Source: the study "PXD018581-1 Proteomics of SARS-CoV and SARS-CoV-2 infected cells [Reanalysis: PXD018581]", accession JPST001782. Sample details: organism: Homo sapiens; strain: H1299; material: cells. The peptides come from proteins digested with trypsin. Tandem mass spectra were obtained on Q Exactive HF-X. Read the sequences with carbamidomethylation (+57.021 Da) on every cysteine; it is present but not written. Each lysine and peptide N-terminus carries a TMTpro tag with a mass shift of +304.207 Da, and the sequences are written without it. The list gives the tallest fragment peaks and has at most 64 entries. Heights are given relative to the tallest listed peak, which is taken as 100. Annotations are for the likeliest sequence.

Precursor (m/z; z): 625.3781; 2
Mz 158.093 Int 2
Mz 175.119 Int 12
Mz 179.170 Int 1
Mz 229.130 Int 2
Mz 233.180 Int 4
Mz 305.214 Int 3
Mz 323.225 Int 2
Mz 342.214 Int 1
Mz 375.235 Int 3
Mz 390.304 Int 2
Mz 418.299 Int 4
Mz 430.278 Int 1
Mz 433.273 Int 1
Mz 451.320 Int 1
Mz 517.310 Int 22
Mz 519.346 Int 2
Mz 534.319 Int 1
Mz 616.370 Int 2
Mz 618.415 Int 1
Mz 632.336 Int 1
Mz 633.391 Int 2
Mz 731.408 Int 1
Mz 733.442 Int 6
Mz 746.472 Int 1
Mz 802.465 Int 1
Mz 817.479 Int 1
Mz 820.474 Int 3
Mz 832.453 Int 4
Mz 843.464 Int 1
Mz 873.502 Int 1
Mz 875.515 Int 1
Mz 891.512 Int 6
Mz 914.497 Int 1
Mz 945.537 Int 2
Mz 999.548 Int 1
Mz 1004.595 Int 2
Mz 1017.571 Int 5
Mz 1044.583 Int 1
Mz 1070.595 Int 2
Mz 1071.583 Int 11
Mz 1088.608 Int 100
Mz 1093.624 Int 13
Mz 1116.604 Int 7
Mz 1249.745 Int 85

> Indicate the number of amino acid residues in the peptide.
Residue count: 9.

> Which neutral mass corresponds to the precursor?
The calculation (m/z − 1.00728) × 2 returns 1248.742 Da.

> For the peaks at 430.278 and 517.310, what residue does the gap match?
Gap 87.032: serine (S), residue mass 87.032.

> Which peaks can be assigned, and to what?
158.093 is y1-NH3, 175.119 is y1, 229.130 is y2-NH3, 305.214 is tag ion, 342.214 is y3-NH3, 390.304 is a1, 418.299 is b1, 430.278 is y4, 517.310 is y5, 519.346 is b2, 616.370 is parent-H2O 2+, 618.415 is b3, 632.336 is y6, 731.408 is y7, 733.442 is b4, 802.465 is b5-H2O, 820.474 is b5, 832.453 is y8, 873.502 is b6-H2O, 891.512 is b6, 1004.595 is b7, 1249.745 is parent

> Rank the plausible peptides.
LTVDSAIAR
Reliability: confident, 99%
Alternative assignments: none

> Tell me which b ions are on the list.
b1, b2, b3, b4, b5, b6 and b7.

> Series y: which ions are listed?
y1, y4, y5, y6, y7 and y8.